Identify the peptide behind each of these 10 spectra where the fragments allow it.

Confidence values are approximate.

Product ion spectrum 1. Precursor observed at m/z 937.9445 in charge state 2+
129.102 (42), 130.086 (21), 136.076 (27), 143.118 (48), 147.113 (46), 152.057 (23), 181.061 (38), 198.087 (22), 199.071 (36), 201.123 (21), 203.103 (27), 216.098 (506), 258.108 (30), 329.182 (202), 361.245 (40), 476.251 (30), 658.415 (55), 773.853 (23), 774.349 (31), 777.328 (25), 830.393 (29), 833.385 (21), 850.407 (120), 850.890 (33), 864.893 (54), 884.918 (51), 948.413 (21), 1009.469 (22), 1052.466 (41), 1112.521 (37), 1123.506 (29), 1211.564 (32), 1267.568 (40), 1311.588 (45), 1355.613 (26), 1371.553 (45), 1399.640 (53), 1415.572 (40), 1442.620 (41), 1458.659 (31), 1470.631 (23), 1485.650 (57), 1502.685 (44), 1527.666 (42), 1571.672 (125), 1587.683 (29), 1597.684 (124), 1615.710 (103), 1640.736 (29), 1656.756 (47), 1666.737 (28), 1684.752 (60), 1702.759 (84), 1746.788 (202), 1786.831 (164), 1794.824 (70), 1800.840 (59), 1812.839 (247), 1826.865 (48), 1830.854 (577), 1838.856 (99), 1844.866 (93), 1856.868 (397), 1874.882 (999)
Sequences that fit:
1) SQIFSTASDNQPTVTIK with a calcium ion in place of two protons (+37.947 Da); the site is not settled	good, 90%
Protein match: Endoplasmic reticulum chaperone BiP (Hspa5, P20029)
Peak labels: 129.102 y1-H2O | 130.086 y1-NH3 | 147.113 y1 | 198.087 b2-H2O | 199.071 b2-NH3 | 216.098 b2 | 329.182 b3 | 361.245 y3 | 476.251 b4 | 658.415 y6 | 773.853 y14++ | 774.349 y14++ M+1 | 830.393 y15++ | 1211.564 y11 | 1399.640 y13 | 1415.572 b13 | 1597.684 b15-H2O | 1874.882 p

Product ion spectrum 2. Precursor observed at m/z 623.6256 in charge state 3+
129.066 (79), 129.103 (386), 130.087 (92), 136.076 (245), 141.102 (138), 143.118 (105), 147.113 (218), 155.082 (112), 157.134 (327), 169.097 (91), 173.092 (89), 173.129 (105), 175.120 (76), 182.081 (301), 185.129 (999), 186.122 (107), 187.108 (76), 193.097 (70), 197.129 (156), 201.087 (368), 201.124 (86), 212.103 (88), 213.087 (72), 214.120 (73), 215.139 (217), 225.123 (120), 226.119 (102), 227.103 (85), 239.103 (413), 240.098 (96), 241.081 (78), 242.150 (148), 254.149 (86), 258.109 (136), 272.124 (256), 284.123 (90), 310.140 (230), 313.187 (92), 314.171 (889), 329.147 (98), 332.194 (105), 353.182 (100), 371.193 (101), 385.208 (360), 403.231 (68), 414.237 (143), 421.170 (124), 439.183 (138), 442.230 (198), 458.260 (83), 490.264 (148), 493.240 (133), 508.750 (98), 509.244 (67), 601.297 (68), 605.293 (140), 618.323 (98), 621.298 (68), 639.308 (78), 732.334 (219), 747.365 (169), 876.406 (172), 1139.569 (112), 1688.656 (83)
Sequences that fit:
1) ELGGPGAGPEQEEQSAGQK	good, 90%
PTMs: none
Formula: C76H121N23O32
Explained intensity: 20%
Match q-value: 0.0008
Protein match: Hypoxia up-regulated protein 1 (Hyou1, Q9JKR6)
Residues whose order the peaks leave open: E1-G8, P9-Q11, G17-Q18
Peak labels: 129.103 y1-H2O | 130.087 y1-NH3 | 147.113 y1 | 215.139 a2 | 225.123 b2-H2O | 332.194 y3 | 403.231 y4 | 490.264 y5 | 493.240 b6-H2O | 601.297 y6-NH3 | 618.323 y6 | 621.298 b8-H2O | 639.308 b8 | 747.365 y7 | 876.406 y8

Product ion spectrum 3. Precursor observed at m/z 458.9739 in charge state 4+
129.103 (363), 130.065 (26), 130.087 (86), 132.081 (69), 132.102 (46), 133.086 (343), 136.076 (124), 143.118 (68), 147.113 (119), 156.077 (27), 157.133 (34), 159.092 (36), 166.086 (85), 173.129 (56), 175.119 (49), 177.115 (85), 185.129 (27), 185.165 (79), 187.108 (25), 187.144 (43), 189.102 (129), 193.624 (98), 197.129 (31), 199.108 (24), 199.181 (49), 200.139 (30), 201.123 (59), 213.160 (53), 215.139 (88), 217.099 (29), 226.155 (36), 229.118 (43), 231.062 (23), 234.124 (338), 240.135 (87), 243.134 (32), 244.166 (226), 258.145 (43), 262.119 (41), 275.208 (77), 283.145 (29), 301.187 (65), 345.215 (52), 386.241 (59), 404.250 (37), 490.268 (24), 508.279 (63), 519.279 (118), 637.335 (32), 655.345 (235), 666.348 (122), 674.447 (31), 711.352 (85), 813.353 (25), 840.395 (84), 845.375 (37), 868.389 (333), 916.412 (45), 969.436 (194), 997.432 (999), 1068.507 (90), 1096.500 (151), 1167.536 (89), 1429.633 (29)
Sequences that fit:
1) VLVGANFEEVAFDEKK + a calcium ion in place of two protons (+37.947 Da) (site open)	good, 90%
Protein match: Protein disulfide-isomerase (P4hb, P09103)
Peak labels: 129.103 y1-H2O | 130.087 y1-NH3 | 147.113 y1 | 185.165 a2 | 193.624 y3-H2O++ | 213.160 b2 | 275.208 y2 | 386.241 y3-H2O | 404.250 y3 | 519.279 y4 | 666.348 y5 | 840.395 a8 | 868.389 b8 | 969.436 a9 | 997.432 b9 | 1068.507 a10 | 1096.500 b10 | 1167.536 b11 | 1429.633 b13

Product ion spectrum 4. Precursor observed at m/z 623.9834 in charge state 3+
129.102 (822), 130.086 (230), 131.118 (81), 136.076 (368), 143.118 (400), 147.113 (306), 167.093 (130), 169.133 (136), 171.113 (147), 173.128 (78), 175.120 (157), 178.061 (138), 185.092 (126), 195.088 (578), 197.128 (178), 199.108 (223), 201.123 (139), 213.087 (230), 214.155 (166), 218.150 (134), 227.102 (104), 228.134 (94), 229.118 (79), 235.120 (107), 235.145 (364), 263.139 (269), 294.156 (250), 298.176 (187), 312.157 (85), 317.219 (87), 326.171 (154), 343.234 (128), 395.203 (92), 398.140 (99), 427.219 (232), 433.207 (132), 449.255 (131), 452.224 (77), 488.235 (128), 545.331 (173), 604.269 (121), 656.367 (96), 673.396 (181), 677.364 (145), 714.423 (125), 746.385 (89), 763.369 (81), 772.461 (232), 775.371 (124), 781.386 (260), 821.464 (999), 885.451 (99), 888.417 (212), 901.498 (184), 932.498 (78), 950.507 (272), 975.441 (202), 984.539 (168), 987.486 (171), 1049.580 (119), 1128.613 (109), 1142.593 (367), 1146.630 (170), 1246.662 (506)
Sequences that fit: unidentified

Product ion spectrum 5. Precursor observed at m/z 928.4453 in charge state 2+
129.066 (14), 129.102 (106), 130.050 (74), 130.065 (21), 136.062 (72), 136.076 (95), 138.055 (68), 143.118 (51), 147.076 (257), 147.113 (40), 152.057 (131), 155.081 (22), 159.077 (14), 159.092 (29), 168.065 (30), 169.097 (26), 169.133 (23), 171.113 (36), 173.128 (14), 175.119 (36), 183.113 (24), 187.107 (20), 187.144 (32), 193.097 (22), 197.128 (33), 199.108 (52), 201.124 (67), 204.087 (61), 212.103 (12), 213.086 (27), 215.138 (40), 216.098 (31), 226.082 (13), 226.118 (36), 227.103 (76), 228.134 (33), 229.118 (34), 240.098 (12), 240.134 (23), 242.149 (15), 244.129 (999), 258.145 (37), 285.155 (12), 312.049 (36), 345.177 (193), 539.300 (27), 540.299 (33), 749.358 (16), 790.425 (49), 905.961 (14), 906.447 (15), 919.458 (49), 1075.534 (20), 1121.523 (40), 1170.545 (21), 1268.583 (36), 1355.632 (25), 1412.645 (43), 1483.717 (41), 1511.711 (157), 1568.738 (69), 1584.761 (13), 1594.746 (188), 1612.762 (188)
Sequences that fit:
1) GGLNTPLHESDFSGVTPQ	firm, 98%
PTMs: none
Formula: C80H122N22O29
Explained intensity: 69%
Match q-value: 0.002
Residues whose order the peaks leave open: G1-L3, N4-H8, S10-D11
Peak labels: 129.066 y1-H2O | 130.050 y1-NH3 | 143.118 int. GL-CO | 147.076 y1 | 171.113 int. GL | 173.128 int. VT-CO | 183.113 int. VT-H2O | 199.108 int. TP | 201.124 int. VT | 216.098 int. NT | 226.118 y2-H2O | 227.103 y2-NH3 | 228.134 b3 | 240.134 int. GVT-H2O | 244.129 y2 | 258.145 int. GVT | 285.155 int. GLN | 345.177 y3 | 790.425 b8 | 919.458 b9 | 1121.523 b11 | 1268.583 b12 | 1355.632 b13 | 1412.645 b14 | 1483.717 a15 | 1511.711 b15 | 1584.761 a16 | 1594.746 b16-H2O | 1612.762 b16

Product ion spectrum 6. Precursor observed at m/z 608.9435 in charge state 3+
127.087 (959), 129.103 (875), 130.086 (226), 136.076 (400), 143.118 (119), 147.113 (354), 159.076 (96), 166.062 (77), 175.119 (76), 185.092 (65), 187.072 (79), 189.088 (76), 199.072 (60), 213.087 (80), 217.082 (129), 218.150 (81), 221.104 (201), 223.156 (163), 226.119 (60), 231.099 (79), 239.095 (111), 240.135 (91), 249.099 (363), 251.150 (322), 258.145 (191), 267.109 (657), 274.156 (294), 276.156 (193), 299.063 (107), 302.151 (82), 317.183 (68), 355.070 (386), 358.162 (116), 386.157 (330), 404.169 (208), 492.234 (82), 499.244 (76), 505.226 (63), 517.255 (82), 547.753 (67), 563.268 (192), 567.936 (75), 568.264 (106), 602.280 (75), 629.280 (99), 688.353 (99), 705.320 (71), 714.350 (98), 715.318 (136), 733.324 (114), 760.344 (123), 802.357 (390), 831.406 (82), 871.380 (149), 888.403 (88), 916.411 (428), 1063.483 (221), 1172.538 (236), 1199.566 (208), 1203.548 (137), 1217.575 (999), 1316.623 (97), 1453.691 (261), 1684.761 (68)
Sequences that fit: unassigned

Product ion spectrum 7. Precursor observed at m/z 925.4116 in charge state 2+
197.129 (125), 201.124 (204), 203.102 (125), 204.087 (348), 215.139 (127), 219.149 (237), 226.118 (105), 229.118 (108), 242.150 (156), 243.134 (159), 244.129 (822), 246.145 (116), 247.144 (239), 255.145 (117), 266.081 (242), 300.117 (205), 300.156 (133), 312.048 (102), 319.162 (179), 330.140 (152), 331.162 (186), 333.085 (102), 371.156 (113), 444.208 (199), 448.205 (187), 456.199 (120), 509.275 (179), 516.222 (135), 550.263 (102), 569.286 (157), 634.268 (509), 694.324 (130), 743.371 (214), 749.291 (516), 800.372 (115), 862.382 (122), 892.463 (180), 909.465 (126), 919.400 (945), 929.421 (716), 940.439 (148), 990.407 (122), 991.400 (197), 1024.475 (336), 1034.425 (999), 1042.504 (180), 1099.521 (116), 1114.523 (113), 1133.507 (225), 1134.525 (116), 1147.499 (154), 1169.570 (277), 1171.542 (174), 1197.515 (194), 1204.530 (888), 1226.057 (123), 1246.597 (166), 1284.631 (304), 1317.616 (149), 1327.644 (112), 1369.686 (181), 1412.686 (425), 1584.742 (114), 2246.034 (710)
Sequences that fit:
1) YYRPTEVDFLQGDC(+57.02)S	fair, 70%
2) none of these	speculative, 30%
Peak labels: 266.081 y2 | 1024.475 b8 | 1171.542 b9 | 1284.631 b10 | 1412.686 b11 | 1584.742 b13

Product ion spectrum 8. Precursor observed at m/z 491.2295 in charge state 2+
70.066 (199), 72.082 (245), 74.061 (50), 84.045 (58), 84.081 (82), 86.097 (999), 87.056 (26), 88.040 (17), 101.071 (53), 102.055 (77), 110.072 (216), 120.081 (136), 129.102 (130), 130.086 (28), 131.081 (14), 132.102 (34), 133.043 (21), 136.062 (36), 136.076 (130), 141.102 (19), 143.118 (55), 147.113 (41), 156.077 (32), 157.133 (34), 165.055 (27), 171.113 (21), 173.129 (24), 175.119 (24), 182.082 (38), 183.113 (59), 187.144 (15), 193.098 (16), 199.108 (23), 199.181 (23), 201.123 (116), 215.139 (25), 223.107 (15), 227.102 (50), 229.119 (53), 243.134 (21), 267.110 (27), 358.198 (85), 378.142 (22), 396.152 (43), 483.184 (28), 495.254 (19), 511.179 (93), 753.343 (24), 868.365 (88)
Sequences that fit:
1) LDEEHPEL	fair, 70%
2) none of these	speculative, 30%
Peak labels: 70.066 Imm-P | 84.045 Imm-E-H2O | 86.097 Imm-L/I | 88.040 Imm-D | 102.055 Imm-E | 110.072 Imm-H | 132.102 y1 | 199.108 int. PE-CO | 201.123 a2 | 227.102 int. PE | 229.119 b2 | 243.134 y2-H2O | 267.110 int. EH | 358.198 y3 | 378.142 int. EEH-H2O | 396.152 int. EEH | 495.254 y4 | 511.179 int. DEEH | 753.343 y6 | 868.365 y7

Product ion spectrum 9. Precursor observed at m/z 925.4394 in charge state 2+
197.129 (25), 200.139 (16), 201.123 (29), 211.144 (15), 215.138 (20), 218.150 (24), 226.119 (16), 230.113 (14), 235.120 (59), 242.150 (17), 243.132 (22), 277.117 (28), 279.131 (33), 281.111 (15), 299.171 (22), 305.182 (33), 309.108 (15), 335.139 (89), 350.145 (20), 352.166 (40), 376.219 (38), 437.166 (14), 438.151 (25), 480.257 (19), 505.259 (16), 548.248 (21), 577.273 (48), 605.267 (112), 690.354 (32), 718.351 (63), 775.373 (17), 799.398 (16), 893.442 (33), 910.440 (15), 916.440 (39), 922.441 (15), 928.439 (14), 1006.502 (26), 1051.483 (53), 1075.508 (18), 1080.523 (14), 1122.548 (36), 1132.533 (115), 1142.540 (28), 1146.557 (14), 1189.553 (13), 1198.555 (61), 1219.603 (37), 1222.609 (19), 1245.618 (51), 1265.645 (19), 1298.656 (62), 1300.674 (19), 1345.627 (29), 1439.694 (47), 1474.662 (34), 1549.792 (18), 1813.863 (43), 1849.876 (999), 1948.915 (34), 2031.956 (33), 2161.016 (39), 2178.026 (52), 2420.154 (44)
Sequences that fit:
1) RLADDFGFEFFEASAK	fair, 75%
2) none of these	speculative, 25%
Peak labels: 200.139 y2-H2O | 201.123 y2-NH3 | 218.150 y2 | 230.113 int. ASA | 305.182 y3 | 352.166 int. FGF | 376.219 y4 | 505.259 y5 | 690.354 a6 | 718.351 b6 | 775.373 b7 | 799.398 y7 | 916.440 p-H2O++ | 922.441 b8 | 928.439 y8 | 1051.483 b9 | 1075.508 y9 | 1132.533 y10 | 1198.555 b10 | 1345.627 b11 | 1474.662 b12 | 1849.876 p

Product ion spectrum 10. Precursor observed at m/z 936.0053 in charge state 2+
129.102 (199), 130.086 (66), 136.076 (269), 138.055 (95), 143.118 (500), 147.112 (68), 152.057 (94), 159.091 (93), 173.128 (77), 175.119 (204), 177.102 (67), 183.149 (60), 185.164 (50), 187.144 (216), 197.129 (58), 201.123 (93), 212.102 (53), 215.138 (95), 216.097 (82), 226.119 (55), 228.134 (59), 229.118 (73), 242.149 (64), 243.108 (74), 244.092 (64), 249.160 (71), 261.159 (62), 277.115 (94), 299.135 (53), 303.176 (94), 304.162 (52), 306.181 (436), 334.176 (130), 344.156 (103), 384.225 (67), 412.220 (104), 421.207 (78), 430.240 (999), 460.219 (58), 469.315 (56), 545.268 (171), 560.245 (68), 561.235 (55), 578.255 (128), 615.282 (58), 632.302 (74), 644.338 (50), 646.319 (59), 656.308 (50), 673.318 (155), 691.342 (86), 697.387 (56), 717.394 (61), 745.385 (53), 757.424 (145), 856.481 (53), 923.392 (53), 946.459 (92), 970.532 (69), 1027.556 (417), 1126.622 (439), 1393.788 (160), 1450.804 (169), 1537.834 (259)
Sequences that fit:
1) (+57.02)-LYSGPGIVGNVLVDPSAR	fair, 70%
2) none of these	speculative, 30%
Peak labels: 136.076 Imm-Y | 143.118 a1 | 175.119 y1 | 212.102 int. GPG | 299.135 int. SGPG | 306.181 a2 | 334.176 b2 | 384.225 int. IVGN | 421.207 b3 | 430.240 y4 | 460.219 b4-H2O | 545.268 y5 | 632.302 b6 | 644.338 y6 | 697.387 y14++ | 717.394 y15-NH3++ | 745.385 b7 | 757.424 y7 | 856.481 y8 | 970.532 y9 | 1027.556 y10 | 1126.622 y11 | 1393.788 y14 | 1450.804 y15 | 1537.834 y16

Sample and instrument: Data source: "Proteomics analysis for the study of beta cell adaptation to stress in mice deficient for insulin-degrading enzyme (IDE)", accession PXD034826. The sample was sourced from Mus musculus. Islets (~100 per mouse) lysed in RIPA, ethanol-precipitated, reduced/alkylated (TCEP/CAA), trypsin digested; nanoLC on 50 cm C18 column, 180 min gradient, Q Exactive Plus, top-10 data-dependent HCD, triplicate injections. The enzyme used for digestion was trypsin. Multiply charged fragments may be listed at their singly charged m/z, since the data were charge-deconvoluted.